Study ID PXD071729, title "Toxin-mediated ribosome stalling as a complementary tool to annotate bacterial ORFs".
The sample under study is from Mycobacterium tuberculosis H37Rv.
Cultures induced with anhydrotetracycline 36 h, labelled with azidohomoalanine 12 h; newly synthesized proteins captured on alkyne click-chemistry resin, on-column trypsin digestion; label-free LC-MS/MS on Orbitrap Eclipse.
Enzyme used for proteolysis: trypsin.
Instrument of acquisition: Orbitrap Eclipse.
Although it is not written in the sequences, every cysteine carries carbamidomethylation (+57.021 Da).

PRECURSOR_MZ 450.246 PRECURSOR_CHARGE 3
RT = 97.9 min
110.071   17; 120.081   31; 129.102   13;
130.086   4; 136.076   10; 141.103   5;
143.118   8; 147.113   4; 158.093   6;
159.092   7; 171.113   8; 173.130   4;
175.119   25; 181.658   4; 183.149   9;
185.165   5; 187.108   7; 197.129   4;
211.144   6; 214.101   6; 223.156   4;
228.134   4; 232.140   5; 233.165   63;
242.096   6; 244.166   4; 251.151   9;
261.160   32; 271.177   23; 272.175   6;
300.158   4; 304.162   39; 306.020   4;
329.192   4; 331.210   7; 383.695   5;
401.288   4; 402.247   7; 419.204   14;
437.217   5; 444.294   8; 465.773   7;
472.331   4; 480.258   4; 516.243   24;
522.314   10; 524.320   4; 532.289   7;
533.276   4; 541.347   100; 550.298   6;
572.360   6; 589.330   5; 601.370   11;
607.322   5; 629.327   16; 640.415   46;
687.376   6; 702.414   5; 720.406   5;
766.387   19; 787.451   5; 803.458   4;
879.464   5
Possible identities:
1. IGLGEIHLPDER	almost certain
PTMs: none
Chemical formula: C59H97N17O19
Calculated mass: 1347.7147 Da
Intensity explained: 27%
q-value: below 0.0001
Precursor neutral mass: 1347.716 Da
Order not shown by the fragments: I1-G2, G4-E5
Interpreted peaks: y1 +R (175.119); y2 +E (304.162); y4 +PD (516.243); y5 +L (629.327); y6 +H (766.387); y6^2 (383.695); y7 +I (879.464); y9^2 +GE (533.276); b2 +IG (171.113); b7 (720.406); b9^2 +LP (465.773); y1-17 (158.093); a2 (143.118); internal GLG (228.134); internal LGE (300.158); internal GEIH (437.217); imm(H) (110.071)
Further peaks fit a co-eluting peptide: FIVPLVGR, charge 2, m/z 450.79; its peaks: y2 (232.140); b2 (261.160); y3 (331.210); y4 (444.294); y5 (541.347); y6 (640.415)